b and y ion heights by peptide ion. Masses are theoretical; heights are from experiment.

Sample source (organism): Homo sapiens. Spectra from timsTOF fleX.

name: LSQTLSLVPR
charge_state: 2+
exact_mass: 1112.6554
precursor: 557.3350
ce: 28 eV
mass: [329.182, 371.240, 430.230, 484.324, 543.314, 571.356, 630.346, 684.440, 743.430, 785.488, 913.547, 1000.579]
relInt: [26, 95, 54, 51, 11, 92, 11, 100, 80, 25, 76, 61]
label: ["b3", "y3", "b4", "y4", "b5", "y5", "b6", "y6", "b7", "y7", "y8", "y9"]

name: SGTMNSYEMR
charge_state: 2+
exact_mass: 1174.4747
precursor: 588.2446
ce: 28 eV
mass: [246.108, 306.159, 377.149, 435.202, 491.192, 578.224, 598.265, 685.297, 741.287, 799.340, 870.330, 930.381, 1001.370, 1031.428, 1088.450]
relInt: [49, 35, 43, 44, 7, 19, 40, 74, 47, 100, 35, 42, 17, 7, 51]
label: ["b3", "y2", "b4", "y3", "b5", "b6", "y4", "y5", "b7", "y6", "b8", "y7", "b9", "y8", "y9"]

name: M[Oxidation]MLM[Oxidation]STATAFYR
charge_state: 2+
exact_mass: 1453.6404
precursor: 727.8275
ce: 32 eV
mass: [392.167, 485.251, 539.203, 556.288, 626.235, 657.336, 727.282, 728.373, 798.319, 829.420, 916.452, 970.404, 1063.488, 1176.572]
relInt: [53, 14, 30, 100, 37, 27, 37, 67, 23, 60, 56, 29, 19, 45]
label: ["b3", "y3", "b4", "y4", "b5", "y5", "b6", "y6", "b7", "y7", "y8", "b9", "y9", "y10"]

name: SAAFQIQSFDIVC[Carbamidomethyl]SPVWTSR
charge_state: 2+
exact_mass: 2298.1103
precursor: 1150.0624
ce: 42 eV
mass: [262.151, 363.199, 505.241, 549.278, 618.325, 745.399, 746.383, 832.431, 833.415, 980.484, 992.462, 1091.530, 1204.614, 1208.595, 1307.663, 1466.710, 1467.694, 1553.742, 1554.726]
relInt: [12, 47, 91, 65, 82, 82, 82, 14, 70, 12, 100, 82, 55, 31, 57, 12, 57, 12, 27]
label: ["y2", "y3", "b5", "y4", "b6", "y6", "b7", "y7", "b8", "b9", "y8", "y9", "y10", "b11", "b12", "y12", "b13", "y13", "b14"]

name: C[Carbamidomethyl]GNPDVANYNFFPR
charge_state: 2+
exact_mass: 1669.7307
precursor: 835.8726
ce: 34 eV
mass: [332.102, 419.240, 544.182, 566.309, 643.250, 680.352, 714.288, 828.331, 843.415, 957.458, 991.394, 1028.495, 1252.505, 1339.643, 1399.574, 1453.686, 1496.626]
relInt: [100, 93, 24, 52, 59, 87, 29, 37, 49, 41, 45, 61, 45, 65, 12, 15, 57]
label: ["b3", "y3", "b5", "y4", "b6", "y5", "b7", "b8", "y6", "y7", "b9", "y8", "b11", "y11", "b12", "y12", "b13"]

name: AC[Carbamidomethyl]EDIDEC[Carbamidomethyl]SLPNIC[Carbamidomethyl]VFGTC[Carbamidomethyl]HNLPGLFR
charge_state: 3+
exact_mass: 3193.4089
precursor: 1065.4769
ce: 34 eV
mass: [161.597, 232.075, 589.229, 589.346, 636.319, 704.256, 709.854, 833.298, 839.403, 1001.493, 1058.035, 1080.361, 1101.551, 1181.566, 1193.445, 1246.088, 1247.000, 1303.601, 1417.657]
relInt: [8, 56, 19, 28, 44, 28, 40, 30, 48, 100, 41, 38, 75, 55, 25, 46, 30, 38, 76]
label: ["y2²⁺", "b2", "b5", "y5", "y11²⁺", "b6", "y12²⁺", "b7", "y14²⁺", "y17²⁺", "y18²⁺", "b9", "y19²⁺", "y20²⁺", "b10", "y21²⁺", "b21²⁺", "y22²⁺", "y24²⁺"]

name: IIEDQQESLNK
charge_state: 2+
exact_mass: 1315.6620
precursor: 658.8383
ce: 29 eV
mass: [356.218, 374.240, 461.272, 590.314, 718.373, 727.362, 846.432, 856.405, 961.458, 1056.521, 1090.501, 1170.564, 1203.585]
relInt: [48, 64, 85, 57, 63, 38, 53, 77, 12, 40, 100, 48, 43]
label: ["b3", "y3", "y4", "y5", "y6", "b6", "y7", "b7", "y8", "b9", "y9", "b10", "y10"]